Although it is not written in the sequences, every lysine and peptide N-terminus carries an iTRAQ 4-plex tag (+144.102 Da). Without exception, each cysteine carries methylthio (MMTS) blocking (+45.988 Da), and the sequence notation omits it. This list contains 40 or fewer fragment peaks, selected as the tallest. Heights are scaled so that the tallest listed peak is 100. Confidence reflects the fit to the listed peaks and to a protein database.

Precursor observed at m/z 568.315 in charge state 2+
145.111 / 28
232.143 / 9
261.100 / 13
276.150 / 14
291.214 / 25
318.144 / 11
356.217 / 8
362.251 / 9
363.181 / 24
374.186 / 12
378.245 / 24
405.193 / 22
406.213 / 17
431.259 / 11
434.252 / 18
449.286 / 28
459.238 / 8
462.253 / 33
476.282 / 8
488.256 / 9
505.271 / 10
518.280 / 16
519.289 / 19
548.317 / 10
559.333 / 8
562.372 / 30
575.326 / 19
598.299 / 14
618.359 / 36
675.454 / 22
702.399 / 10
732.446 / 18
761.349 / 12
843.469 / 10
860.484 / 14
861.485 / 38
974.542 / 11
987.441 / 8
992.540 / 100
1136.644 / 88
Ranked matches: {"MEIIASATR": "secure, 99%"}
Mods: only the fixed ones
Formula: C45[13C]3H86N13[15N]O15S
Theoretical neutral mass: 1134.6189 Da
Bond coverage: 5 of 8
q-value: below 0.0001
Protein's organism: Acidithiobacillus ferrooxidans
Neutral mass: 1134.615 Da
Fragment ions:
ion	m/z
intact tag	145.111
b1	276.150
b2	405.193
y5	505.271
b3	518.280
y6	618.359
b5	702.399
y8-NH3	843.469

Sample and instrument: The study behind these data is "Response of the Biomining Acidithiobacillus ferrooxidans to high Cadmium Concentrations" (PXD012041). Origin (species): Acidithiobacillus ferrooxidans ATCC 53993. Enzyme used for proteolysis: trypsin. The measurements were made on TripleTOF 5600.